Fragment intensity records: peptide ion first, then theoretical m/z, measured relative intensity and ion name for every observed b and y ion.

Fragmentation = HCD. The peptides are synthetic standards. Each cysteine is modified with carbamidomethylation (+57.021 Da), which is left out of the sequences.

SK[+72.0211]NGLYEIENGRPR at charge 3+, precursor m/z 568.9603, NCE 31
175.1190,14 "y1"
214.6400,1 "y3++"
272.1717,12 "y2"
288.1554,25 "b2"
300.1722,4 "y5++"
364.6935,2 "y6++"
402.1983,5 "b3"
421.2356,6 "y7++"
459.2198,2 "b4"
485.7569,5 "y8++"
567.2885,22 "y9++"
599.3372,4 "y5"
623.8306,6 "y10++"
652.3413,36 "y11++"
709.3628,100 "y12++"
717.3546,1 "b12++"
728.3798,2 "y6"
735.3672,1 "b6"
809.4208,2 "y13++"
841.4639,1 "y7"
970.5065,2 "y8"
1106.5364,1 "b9"
1133.5698,1 "y9"
1246.6538,1 "y10"

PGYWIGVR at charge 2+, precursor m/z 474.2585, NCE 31
155.0815,84 "b2"
175.1190,39 "y1"
274.1874,5 "y2"
315.6897,1 "y5++"
318.1448,34 "b3"
331.2088,41 "y3"
444.2929,45 "y4"
504.2242,13 "b4"
617.3082,5 "b5"
630.3722,66 "y5"
674.3297,1 "b6"
773.3981,1 "b7"
793.4355,48 "y6"
850.4570,100 "y7"

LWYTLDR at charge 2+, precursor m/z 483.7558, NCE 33
175.1190,31 "y1"
290.1459,3 "y2"
300.1707,15 "b2"
403.2299,6 "y3"
504.2776,24 "y4"
667.3409,100 "y5"
853.4203,21 "y6"

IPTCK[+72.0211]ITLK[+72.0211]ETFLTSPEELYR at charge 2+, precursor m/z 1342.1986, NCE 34
175.1190,72 "y1"
211.1441,39 "b2"
312.1918,34 "b3"
338.1823,20 "y2"
451.2664,38 "y3"
580.3090,44 "y4"
806.4043,100 "y6"
893.4363,81 "y7"
994.4840,87 "y8"
1107.5681,73 "y9"
1254.6365,34 "y10"
1355.6842,82 "y11"
1484.7268,97 "y12"
1684.8429,76 "y13"
1797.9269,34 "y14"
1898.9746,72 "y15"

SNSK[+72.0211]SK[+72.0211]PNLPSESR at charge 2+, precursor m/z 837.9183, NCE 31
175.1190,100 "y1"
202.0822,10 "b2"
262.1510,4 "y2"
289.1143,8 "b3"
478.2256,8 "y4"
489.2303,8 "b4"
550.2908,7 "y9++"
550.7828,5 "b9++"
575.2784,63 "y5"
593.8068,6 "y10++"
688.3624,9 "y6"
737.3808,4 "y12++"
776.3785,6 "b6"
794.4023,24 "y13++"
802.4053,12 "y7"
899.4581,85 "y8"
1099.5742,31 "y9"
1100.5582,7 "b9"
1186.6062,28 "y10"
1386.7223,16 "y11"

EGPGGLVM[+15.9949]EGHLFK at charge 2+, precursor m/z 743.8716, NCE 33
147.1128,50 "y1"
187.0713,14 "b2"
284.1241,3 "b3"
294.1812,86 "y2"
341.1456,5 "b4"
398.1670,11 "b5"
407.2653,41 "y3"
439.2155,5 "y7++"
488.7497,6 "y8++"
511.2511,16 "b6"
540.7426,4 "b11++"
544.3242,25 "y4"
545.2917,6 "y9++"
573.8024,9 "y10++"
601.3456,51 "y5"
610.3195,4 "b7"
650.8395,91 "y12++"
679.3503,27 "y13++"
730.3882,43 "y6"
757.3549,5 "b8"
877.4236,90 "y7"
976.4921,100 "y8"
1080.4779,8 "b11"
1089.5762,26 "y9"
1146.5975,33 "y10"
1193.5619,6 "b12"
1203.6190,54 "y11"
1300.6719,4 "y12"
1340.6304,7 "b13"

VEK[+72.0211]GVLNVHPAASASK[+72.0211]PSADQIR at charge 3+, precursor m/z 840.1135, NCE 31
175.1190,18 "y1"
229.1183,24 "b2"
266.1479,1 "y4++"
288.2030,5 "y2"
345.1825,1 "y6++"
393.7089,16 "y7++"
416.2616,14 "y3"
429.2344,23 "b3"
456.2635,1 "b8++"
486.2558,9 "b4"
493.7669,7 "y8++"
524.7929,3 "b9++"
531.2885,1 "y4"
585.3243,8 "b5"
602.3256,5 "y5"
644.3564,4 "b12++"
689.3577,2 "y6"
735.8810,13 "y14++"
766.9070,1 "b15++"
786.4105,100 "y7"
804.4105,16 "y15++"
853.9446,3 "y16++"
910.9661,15 "y17++"
911.5197,3 "b8"
959.0074,7 "b18++"
967.5081,19 "y18++"
986.5266,4 "y8"
1017.0424,7 "y19++"
1045.5531,27 "y20++"
1048.5786,4 "b9"
1052.0394,2 "b20++"
1073.5586,10 "y9"
1116.0687,2 "b21++"
1144.5957,9 "y10"
1145.6111,16 "y21++"
1145.6313,16 "b10"
1210.1324,4 "y22++"
1231.6277,8 "y11"
1287.7056,1 "b12"
1302.6648,1 "y12"
1373.7019,4 "y13"
1374.7375,1 "b13"
1445.7747,1 "b14"
1470.7546,27 "y14"
1532.8068,2 "b15"
1607.8136,3 "y15"
1732.9229,1 "b16"

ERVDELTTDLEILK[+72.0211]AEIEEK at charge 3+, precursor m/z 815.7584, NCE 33
147.1128,18 "y1"
203.1026,4 "y3++"
276.1554,21 "y2"
385.2194,2 "b3"
405.1980,22 "y3"
422.2140,10 "b7++"
459.7426,6 "y7++"
500.2463,12 "b4"
516.2846,7 "y8++"
518.2820,27 "y4"
530.2513,18 "b9++"
586.7933,7 "b10++"
629.2889,13 "b5"
647.3246,27 "y5"
651.3146,10 "b11++"
707.8566,3 "b12++"
718.3618,77 "y6"
742.3730,28 "b6"
843.4207,17 "b7"
918.4778,80 "y7"
944.4683,11 "b8"
1031.5619,52 "y8"
1059.4952,100 "b9"
1144.6460,27 "y9"
1172.5793,19 "b10"
1273.6886,18 "y10"
1301.6219,85 "b11"
1414.7061,20 "b12"
1527.7900,25 "b13"

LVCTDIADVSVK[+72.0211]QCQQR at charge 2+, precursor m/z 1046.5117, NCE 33
175.1190,100 "y1"
213.1598,65 "b2"
303.1775,23 "y2"
431.2361,28 "y3"
809.8963,27 "y13++"

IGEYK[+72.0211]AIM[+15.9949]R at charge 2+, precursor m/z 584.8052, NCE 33
171.1128,27 "b2"
175.1190,32 "y1"
300.1554,98 "b3"
353.6995,2 "y5++"
435.2311,49 "y6++"
463.2187,56 "b4"
706.3916,80 "y5"
869.4550,92 "y6"
998.4976,4 "y7"
1055.5190,100 "y8"

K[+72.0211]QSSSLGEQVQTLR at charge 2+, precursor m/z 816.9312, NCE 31
175.1190,100 "y1"
288.2030,8 "y2"
329.1819,67 "b2"
389.2507,23 "y3"
416.2140,30 "b3"
517.3093,16 "y4"
522.2958,2 "y9++"
616.3777,20 "y5"
673.3333,5 "b12++"
744.4363,12 "y6"
760.3835,3 "b7"
873.4789,10 "y7"
889.4261,1 "b8"
930.5003,40 "y8"
1017.4847,2 "b9"
1043.5844,18 "y9"
1130.6165,22 "y10"
1217.6484,33 "y11"
1304.6804,70 "y12"
1432.7390,6 "y13"

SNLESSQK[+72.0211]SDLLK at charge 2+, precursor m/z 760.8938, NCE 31
147.1128,46 "y1"
202.0822,100 "b2"
260.1969,18 "y2"
315.1663,29 "b3"
373.2809,7 "y3"
444.2089,11 "b4"
488.3079,7 "y4"
539.2930,4 "y9++"
575.3399,5 "y5"
603.8143,3 "y10++"
660.3563,3 "y11++"
746.3315,4 "b7"
775.4560,9 "y6"
903.5146,16 "y7"
990.5466,21 "y8"
1077.5786,45 "y9"
1206.6212,28 "y10"
1261.5907,1 "b11"
1319.7053,6 "y11"
1374.6747,1 "b12"

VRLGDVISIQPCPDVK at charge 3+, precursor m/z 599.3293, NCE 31
147.1128,24 "y1"
246.1812,30 "y2"
309.6494,1 "y5++"
320.6925,1 "b6++"
358.1758,9 "y6++"
377.2345,2 "b7++"
420.7505,16 "b8++"
422.2051,1 "y7++"
426.2823,1 "b4"
458.2609,46 "y4"
477.2926,5 "b9++"
478.7471,1 "y8++"
541.3093,25 "b5"
618.2916,5 "y5"
628.3394,1 "y11++"
640.3777,51 "b6"
715.3444,100 "y6"
753.4617,28 "b7"
840.4938,32 "b8"
843.4029,3 "y7"
953.5778,13 "b9"
956.4870,2 "y8"
1043.5190,7 "y9"
1081.6365,9 "b10"
1338.7198,1 "b12"